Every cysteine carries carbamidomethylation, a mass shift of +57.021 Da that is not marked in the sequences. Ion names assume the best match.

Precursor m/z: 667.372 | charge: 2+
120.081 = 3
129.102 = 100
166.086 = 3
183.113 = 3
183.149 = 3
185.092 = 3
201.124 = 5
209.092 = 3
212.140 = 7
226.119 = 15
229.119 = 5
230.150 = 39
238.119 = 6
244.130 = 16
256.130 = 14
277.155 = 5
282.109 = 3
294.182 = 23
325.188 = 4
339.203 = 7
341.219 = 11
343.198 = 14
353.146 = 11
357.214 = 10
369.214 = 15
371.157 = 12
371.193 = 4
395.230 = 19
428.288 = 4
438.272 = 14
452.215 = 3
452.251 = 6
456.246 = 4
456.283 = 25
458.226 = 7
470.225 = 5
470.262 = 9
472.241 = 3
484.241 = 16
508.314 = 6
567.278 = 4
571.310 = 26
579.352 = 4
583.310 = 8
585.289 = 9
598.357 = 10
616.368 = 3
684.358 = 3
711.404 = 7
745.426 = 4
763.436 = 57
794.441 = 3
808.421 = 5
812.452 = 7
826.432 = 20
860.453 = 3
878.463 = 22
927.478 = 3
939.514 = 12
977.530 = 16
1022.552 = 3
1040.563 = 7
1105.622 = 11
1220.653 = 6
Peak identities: imm F 120.081 | y1 166.086 | int PS 185.092 | a2 201.124 | int TK-H2O 212.140 | b2 229.119 | int TK 230.150 | int PSA-H2O 238.119 | int DK 244.130 | int PSA 256.130 | y2-NH3 277.155 | y2 294.182 | b3-H2O 339.203 | int DKV 343.198 | b3 357.214 | int PSAI 369.214 | int DPSA 371.157 | y3 395.230 | a4 428.288 | b4-H2O 438.272 | b4 456.283 | int DKVD 458.226 | b9(2+) 470.262 | y4 508.314 | b5 571.310 | y5 579.352 | int PSAITK 598.357 | y7-H2O 745.426 | y7 763.436 | b8-H2O 808.421 | b8 826.432 | y8-H2O 860.453 | y8 878.463 | b9 939.514 | y9 977.530 | b10-H2O 1022.552 | b10 1040.563 | y10 1105.622 | y11 1220.653
Sequence: LDKVDPSAITKF, probability 0.99
PTMs: none | Monoisotopic mass: 1332.7289 Da | Share of listed intensity explained: 67% | Bonds covered: 10 of 11 | Taxon: Caenorhabditis elegans

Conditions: Material from Caenorhabditis elegans was analysed. Recorded for this sample: strain: syp-4::ha(ie29); gfp::cosa-1(meIs8); genotype: HA-tagged SYP-4, GFP-tagged COSA-1; material: meiotic nuclei from germline; time: young adult (48 hours after L1); medium: peptone-enriched nematode growth medium with E. coli OP50; treatment: bait: anti-HA antibody (SYP-4::HA); extract: anti-HA immunoprecipitation, in-gel digestion. Digestion of the proteins employed chymotrypsin.